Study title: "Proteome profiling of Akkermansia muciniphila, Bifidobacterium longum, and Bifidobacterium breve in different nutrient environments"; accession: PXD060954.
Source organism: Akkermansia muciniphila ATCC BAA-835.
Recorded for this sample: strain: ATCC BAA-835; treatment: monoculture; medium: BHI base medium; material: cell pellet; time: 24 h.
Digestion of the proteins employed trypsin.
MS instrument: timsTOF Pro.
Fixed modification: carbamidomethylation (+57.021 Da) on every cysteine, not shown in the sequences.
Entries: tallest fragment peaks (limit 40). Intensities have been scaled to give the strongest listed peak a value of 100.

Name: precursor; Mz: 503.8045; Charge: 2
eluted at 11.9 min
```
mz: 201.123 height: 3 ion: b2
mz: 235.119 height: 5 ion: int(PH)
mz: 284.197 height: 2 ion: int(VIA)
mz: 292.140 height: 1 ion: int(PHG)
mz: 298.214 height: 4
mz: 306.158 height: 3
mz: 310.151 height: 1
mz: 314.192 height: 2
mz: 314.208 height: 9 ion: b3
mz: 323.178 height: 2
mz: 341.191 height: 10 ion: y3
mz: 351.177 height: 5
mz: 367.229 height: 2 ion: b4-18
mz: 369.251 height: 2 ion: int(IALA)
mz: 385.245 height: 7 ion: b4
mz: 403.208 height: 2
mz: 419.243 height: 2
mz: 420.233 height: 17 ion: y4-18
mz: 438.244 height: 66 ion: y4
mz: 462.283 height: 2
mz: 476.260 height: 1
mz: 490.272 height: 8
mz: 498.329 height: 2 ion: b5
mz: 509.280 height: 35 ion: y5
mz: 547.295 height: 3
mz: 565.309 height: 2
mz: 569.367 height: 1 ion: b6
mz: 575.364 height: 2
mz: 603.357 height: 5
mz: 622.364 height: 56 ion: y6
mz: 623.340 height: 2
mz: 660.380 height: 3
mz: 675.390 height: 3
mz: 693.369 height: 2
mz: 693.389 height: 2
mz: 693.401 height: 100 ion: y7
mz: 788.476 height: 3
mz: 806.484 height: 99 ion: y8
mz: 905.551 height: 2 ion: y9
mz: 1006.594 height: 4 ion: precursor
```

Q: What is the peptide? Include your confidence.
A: TVIALAPHGK [0.99]

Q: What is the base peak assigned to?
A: The identity of the m/z 693.401 peak is y7: the last 7 residues (ALAPHGK), charge 1+.